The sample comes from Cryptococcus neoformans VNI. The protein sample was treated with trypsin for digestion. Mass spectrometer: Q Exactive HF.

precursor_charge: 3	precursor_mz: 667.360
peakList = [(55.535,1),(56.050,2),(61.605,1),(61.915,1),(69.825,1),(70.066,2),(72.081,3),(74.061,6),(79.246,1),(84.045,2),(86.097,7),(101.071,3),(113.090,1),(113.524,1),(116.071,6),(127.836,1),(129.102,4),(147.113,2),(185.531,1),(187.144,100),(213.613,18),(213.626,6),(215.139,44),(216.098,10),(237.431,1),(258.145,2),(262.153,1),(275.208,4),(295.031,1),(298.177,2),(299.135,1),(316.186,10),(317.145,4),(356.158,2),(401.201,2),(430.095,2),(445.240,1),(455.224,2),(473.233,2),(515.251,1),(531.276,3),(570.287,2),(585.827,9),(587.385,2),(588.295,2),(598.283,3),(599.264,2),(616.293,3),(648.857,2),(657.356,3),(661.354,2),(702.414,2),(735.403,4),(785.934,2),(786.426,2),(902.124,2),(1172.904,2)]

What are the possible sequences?
TITNTGVE(+14.02)PGTNVDQAIKK
Confidence: probable, 90%

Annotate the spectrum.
{"immonium P": 70.066, "immonium V": 72.081, "y1^2": 74.061, "immonium Q-17": 84.045, "immonium L/I": 86.097, "immonium Q": 101.071, "y1-18": 129.102, "y1": 147.113, "a2": 187.144, "b2": 215.139, "int(TN)": 216.098, "int(TGV)": 258.145, "y2": 275.208, "b3-18": 298.177, "int(TNT-18)": 299.135, "b3": 316.186, "int(TNT)": 317.145, "int(TGVE(+14.02))": 401.201, "b5": 531.276, "b6-18": 570.287, "y11^2": 585.827, "y5": 587.385, "b6": 588.295, "y12^2": 657.356, "p-18^3": 661.354, "y6": 702.414, "y14^2": 735.403, "y15^2": 785.934}

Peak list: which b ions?
b2, b3, b5 and b6.

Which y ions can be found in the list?
y1, y2, y5, y6, y11, y12, y14 and y15.

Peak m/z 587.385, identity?
The ion observed at m/z 587.385 is y5. It represents the last 5 residues (QAIKK), charge 1+.

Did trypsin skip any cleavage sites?
1 in total, after K18.